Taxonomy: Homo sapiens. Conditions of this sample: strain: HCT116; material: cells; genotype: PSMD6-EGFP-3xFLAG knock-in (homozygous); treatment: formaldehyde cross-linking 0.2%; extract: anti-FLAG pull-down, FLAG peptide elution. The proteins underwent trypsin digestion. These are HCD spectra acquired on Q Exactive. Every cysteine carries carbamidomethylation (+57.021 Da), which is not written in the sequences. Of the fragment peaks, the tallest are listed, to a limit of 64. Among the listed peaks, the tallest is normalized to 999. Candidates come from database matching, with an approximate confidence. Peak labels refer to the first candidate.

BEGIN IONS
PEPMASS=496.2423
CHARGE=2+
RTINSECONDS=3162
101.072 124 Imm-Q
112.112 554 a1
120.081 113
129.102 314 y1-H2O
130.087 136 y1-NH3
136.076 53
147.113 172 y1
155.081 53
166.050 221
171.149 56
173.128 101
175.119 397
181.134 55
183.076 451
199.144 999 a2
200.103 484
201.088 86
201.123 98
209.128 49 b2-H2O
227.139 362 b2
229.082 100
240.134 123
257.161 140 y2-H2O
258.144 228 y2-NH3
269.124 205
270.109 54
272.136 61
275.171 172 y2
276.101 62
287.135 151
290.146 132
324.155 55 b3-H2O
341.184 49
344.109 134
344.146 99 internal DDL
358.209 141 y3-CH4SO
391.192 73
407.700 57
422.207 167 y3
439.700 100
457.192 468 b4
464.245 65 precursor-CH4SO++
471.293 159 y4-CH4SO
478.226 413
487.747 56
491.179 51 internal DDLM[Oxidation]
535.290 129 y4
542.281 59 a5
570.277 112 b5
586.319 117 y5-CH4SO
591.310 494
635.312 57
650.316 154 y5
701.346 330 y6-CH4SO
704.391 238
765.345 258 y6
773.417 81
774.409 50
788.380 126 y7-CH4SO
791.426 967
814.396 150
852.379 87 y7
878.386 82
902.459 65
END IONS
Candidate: [Delta:H(2)C(2)]-ISDDLM[Oxidation]QK
Probability: 0.85
Alternatives: none close
PTMs: an acetaldehyde adduct on the N-terminus and oxidation on M6
Theoretical neutral mass: 990.4692 Da
Precursor mass error: +0.9 ppm
Matched intensity: 49%
Bonds covered: 7 of 7
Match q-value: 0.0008
Source protein: 26S proteasome non-ATPase regulatory subunit 3 (PSMD3, O43242)
Location: 187-194
Order taken from the database: none